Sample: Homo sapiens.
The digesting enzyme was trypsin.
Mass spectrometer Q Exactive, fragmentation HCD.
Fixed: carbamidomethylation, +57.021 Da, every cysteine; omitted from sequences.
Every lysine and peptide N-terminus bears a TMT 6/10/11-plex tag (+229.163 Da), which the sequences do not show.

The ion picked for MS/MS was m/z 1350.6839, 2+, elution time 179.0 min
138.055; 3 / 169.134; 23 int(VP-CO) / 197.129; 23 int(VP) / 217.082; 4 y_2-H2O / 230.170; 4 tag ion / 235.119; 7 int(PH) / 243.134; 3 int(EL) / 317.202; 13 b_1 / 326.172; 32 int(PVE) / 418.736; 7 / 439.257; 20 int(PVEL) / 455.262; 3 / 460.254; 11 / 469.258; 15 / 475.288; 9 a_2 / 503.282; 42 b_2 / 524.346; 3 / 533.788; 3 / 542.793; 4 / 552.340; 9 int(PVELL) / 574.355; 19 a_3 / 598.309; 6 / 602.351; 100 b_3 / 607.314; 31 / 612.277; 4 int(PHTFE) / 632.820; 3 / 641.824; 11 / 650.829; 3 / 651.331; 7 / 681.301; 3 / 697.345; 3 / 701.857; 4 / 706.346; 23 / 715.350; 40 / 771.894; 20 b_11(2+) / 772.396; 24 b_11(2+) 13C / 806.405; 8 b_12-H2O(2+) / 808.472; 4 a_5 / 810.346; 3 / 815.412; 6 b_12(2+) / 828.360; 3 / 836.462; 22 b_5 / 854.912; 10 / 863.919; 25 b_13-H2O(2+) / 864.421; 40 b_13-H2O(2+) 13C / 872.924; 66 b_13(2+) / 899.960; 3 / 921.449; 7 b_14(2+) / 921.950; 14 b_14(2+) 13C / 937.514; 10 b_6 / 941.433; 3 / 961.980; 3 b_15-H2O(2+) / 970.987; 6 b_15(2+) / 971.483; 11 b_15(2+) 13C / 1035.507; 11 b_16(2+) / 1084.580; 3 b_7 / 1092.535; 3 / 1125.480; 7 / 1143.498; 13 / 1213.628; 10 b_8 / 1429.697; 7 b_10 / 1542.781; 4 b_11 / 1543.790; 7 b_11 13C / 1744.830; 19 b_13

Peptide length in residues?
The peptide is 22 residues long.

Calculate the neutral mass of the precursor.
The expression (m/z − 1.00728) × 2 evaluates to 2699.353 Da.

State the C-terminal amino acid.
Serine [S].

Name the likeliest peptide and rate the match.
1) SWVPHTFESELSDPVELLVAES | 99%

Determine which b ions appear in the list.
b1, b2, b3, b5, b6, b7, b8, b10, b11, b12, b13, b14, b15 and b16.

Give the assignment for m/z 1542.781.
The peak at m/z 1542.781 is the ion b_11, which here means the first 11 residues (SWVPHTFESEL), charge 1+.

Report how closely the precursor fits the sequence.
Error in ppm: 0.0 (calculated m/z 1350.6839).